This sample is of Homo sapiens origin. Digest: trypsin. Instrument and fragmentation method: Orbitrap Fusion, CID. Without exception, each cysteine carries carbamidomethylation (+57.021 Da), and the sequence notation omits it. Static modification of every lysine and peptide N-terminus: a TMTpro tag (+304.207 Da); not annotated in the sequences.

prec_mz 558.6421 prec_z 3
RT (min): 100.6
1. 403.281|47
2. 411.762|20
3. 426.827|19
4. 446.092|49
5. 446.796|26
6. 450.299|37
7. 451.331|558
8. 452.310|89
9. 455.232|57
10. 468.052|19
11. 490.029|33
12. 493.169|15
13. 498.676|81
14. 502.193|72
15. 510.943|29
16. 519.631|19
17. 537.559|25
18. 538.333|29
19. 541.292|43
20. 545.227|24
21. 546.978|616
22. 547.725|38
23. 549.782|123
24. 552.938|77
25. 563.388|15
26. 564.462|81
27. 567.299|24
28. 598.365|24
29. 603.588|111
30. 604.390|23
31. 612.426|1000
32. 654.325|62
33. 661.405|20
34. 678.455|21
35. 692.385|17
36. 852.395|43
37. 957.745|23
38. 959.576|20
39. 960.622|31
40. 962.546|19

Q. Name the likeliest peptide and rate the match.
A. MMSPTGSNLK
How sure: 99%
Alternatives: none in contention

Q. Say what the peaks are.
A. y1 at 451.331; b3 at 654.325; b5 at 852.395; b2 at 567.299; y3 at 678.455; y3-NH3 at 661.405; y5++ at 411.762

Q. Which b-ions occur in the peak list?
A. b2, b3 and b5.